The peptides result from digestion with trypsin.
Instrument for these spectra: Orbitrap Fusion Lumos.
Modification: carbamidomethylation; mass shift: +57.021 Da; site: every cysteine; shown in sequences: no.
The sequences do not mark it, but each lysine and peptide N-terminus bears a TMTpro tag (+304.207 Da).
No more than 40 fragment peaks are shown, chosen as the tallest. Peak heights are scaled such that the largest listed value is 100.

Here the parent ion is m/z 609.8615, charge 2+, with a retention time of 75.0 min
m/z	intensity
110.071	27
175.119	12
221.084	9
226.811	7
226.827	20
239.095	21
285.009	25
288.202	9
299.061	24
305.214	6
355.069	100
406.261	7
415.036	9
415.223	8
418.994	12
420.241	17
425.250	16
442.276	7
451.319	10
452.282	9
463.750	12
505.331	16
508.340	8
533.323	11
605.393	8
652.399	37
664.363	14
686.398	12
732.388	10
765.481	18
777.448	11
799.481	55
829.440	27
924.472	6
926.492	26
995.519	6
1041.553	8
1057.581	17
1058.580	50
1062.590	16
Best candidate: DIPFPGLR - very strong
PTMs: only the fixed ones; Theoretical neutral mass: 1217.7093 Da; Precursor error: -0.7 ppm; Explained intensity: 24%; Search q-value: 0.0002; Precursor neutral mass: 1217.708 Da; Order taken from the database: P3-F4, P5-G6
Peak labels:
* 175.119 = y1
* 288.202 = y2
* 442.276 = y4
* 686.398 = y6
* 799.481 = y7
* 420.241 = b1
* 533.323 = b2
* 777.448 = b4
* 425.250 = y4-NH3
* 505.331 = a2
* 305.214 = whole tag
Looks chimeric with: TVFIHPPSIDELR (3+), giving b3 652.399, y6 732.388, b4 765.481, y7 829.440, y8 926.492